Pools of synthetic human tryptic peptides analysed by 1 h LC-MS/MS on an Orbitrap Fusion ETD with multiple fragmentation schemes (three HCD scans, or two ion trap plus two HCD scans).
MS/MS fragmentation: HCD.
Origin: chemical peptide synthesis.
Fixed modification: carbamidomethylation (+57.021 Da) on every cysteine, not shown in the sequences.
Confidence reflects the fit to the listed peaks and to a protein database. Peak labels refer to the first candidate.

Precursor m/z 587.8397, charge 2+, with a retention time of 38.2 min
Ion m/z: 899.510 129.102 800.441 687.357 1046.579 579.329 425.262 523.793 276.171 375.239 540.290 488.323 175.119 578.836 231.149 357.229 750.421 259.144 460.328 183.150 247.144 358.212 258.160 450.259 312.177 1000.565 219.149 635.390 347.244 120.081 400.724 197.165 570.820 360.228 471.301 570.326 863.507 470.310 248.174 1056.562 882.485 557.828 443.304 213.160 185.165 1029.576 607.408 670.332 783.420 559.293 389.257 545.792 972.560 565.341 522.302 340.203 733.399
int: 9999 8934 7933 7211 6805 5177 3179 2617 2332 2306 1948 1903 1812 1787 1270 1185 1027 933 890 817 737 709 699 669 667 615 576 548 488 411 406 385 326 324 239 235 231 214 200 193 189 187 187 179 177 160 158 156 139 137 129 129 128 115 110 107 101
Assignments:
ion	m/z
y1 +R	175.12
y2 +H	312.18
y3 +L	425.26
y4 +D	540.29
y5 +F	687.36
y6 +I	800.44
y6++	400.72
y7 +V	899.51
y7++	450.26
y8 +F	1046.58
y8++	523.79
b2 +KF	276.17
b3 +V	375.24
b4 +I	488.32
b5 +F	635.39
b6 +D	750.42
b7 +L	863.51
b8 +H	1000.57
y5-NH3	670.33
y6-NH3	783.42
y7-NH3	882.49
b2-H2O	258.16
b2-NH3	259.14
b3-H2O	357.23
b3-NH3	358.21
b4-H2O	470.31
b4-NH3	471.30
b6-NH3	733.40
a2	248.17
a3	347.24
a4	460.33
a8	972.56
prec-H2O++	578.84
prec-NH3++	579.33
internal VI-CO	185.17
internal VI	213.16
internal FV-CO	219.15
internal FV	247.14
internal FVI	360.23
immonium F	120.08
Possible sequences: {"KFVIFDLHR": 0.99}
Modifications: none | Formula: C57H87N15O12 | Error: -0.9 ppm | Share of listed intensity explained: 83% | Order not fixed by the main ion series: none